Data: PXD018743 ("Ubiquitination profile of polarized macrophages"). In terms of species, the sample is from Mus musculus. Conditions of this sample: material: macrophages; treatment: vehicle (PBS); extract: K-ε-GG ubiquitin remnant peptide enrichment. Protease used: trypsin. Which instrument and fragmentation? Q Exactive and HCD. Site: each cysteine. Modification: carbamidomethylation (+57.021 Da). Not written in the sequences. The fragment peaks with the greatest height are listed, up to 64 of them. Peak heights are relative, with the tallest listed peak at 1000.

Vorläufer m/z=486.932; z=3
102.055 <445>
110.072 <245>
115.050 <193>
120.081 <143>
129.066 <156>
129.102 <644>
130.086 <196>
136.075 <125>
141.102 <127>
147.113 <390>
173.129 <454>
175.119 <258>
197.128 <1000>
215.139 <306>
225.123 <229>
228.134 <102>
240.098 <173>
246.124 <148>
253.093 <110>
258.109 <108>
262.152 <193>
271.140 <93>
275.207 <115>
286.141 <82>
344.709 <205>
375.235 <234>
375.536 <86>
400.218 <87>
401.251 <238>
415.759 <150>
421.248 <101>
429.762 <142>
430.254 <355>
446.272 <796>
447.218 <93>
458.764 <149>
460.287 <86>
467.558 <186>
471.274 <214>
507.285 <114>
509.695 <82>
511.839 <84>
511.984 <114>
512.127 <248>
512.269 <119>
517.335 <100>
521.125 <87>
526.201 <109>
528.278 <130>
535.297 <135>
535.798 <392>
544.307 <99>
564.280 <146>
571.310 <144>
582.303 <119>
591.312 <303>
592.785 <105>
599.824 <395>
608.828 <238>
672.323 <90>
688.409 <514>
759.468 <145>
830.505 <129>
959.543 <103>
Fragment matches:
147.11 → y1 +K
275.21 → y2 +K
517.34 → y4 +EL
759.47 → y5 +K(+114.04)
830.51 → y6 +A
415.76 → y6++
959.54 → y7 +E
544.31 → y8++ +Q
608.83 → y9++ +E
592.79 → b9++
129.10 → y1-H2O
130.09 → y1-NH3
471.27 → y7-H2O++
535.30 → y8-H2O++
535.80 → y8-NH3++
599.82 → y9-H2O++
225.12 → b2-H2O
102.06 → a1
215.14 → a2
Top hit: ELEQEAK(+114.04)ELKK
Confidence: 0.99
Modifications: a diglycine remnant of ubiquitin on K7
Chemical formula: C62H107N17O23
Monoisotopic mass: 1457.7726 Da
Bond coverage: 8 of 10
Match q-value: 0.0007
Neutral mass: 1457.774 Da
Order not fixed by the main ion series: E1-L2, E8-L9